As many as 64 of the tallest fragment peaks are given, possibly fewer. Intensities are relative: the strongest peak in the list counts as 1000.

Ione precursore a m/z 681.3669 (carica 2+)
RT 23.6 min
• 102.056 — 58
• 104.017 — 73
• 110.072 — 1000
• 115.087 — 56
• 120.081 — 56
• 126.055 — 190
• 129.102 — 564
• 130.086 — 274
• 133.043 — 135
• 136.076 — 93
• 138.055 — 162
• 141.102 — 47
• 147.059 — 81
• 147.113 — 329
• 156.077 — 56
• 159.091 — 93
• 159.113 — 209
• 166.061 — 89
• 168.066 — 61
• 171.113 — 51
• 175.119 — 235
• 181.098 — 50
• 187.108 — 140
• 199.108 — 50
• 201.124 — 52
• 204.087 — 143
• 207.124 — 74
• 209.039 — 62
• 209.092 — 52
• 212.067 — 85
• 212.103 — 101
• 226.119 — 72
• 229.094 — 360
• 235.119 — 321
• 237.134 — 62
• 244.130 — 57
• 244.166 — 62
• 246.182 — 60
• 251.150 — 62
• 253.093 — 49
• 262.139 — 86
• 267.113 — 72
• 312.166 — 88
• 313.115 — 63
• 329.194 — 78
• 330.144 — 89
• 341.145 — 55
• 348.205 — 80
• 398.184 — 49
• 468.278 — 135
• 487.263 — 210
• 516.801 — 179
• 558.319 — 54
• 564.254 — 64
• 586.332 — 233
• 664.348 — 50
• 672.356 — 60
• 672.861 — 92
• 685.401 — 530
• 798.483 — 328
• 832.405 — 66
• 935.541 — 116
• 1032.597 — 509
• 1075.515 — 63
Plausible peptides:
#1 NNTPHIVVGTPGR: 99%
PTMs: none | Calculated monoisotopic mass: 1360.7211 Da | Precursor mass error: -1.4 ppm | Matched intensity: 56% | Protein match: RNA helicase (M513_06654, A0A085M5G1) | Position in protein: 167-179 | Taxon: Trichuris suis | Precursor neutral mass: 1360.719 Da | Residues the ladder does not order: G9-T10, P11-G12
Explained peaks:
• 102.056 — 58 [unknown]
• 104.017 — 73 [unknown]
• 110.072 — 1000 [imm. H]
• 115.087 — 56 [unknown]
• 120.081 — 56 [unknown]
• 126.055 — 190 [unknown]
• 129.102 — 564 [unknown]
• 130.086 — 274 [unknown]
• 133.043 — 135 [unknown]
• 136.076 — 93 [unknown]
• 138.055 — 162 [unknown]
• 141.102 — 47 [unknown]
• 147.059 — 81 [unknown]
• 147.113 — 329 [unknown]
• 156.077 — 56 [unknown]
• 159.091 — 93 [unknown]
• 159.113 — 209 [unknown]
• 166.061 — 89 [unknown]
• 168.066 — 61 [unknown]
• 171.113 — 51 [int TP-CO]
• 175.119 — 235 [y1]
• 181.098 — 50 [int TP-H2O]
• 187.108 — 140 [unknown]
• 199.108 — 50 [int TP]
• 201.124 — 52 [unknown]
• 204.087 — 143 [unknown]
• 207.124 — 74 [int PH-CO]
• 209.039 — 62 [unknown]
• 209.092 — 52 [unknown]
• 212.067 — 85 [b2-NH3]
• 212.103 — 101 [unknown]
• 226.119 — 72 [unknown]
• 229.094 — 360 [b2]
• 235.119 — 321 [int PH]
• 237.134 — 62 [unknown]
• 244.130 — 57 [unknown]
• 244.166 — 62 [unknown]
• 246.182 — 60 [unknown]
• 251.150 — 62 [int HI]
• 253.093 — 49 [unknown]
• 262.139 — 86 [unknown]
• 267.113 — 72 [unknown]
• 312.166 — 88 [y3-NH3]
• 313.115 — 63 [b3-NH3]
• 329.194 — 78 [y3]
• 330.144 — 89 [b3]
• 341.145 — 55 [unknown]
• 348.205 — 80 [int PHI]
• 398.184 — 49 [unknown]
• 468.278 — 135 [y9^2+]
• 487.263 — 210 [y5]
• 516.801 — 179 [y10^2+]
• 558.319 — 54 [y11-H2O^2+]
• 564.254 — 64 [b5]
• 586.332 — 233 [y6]
• 664.348 — 50 [unknown]
• 672.356 — 60 [unknown]
• 672.861 — 92 [precursor-NH3^2+]
• 685.401 — 530 [y7]
• 798.483 — 328 [y8]
• 832.405 — 66 [unknown]
• 935.541 — 116 [y9]
• 1032.597 — 509 [y10]
• 1075.515 — 63 [unknown]

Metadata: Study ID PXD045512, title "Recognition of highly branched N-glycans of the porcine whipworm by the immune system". Organism of origin: Trichuris suis. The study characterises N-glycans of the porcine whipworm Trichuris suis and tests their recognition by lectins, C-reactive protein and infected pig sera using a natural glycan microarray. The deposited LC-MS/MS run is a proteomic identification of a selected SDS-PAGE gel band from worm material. For digestion, trypsin was used. The instrument in this experiment was Q Exactive.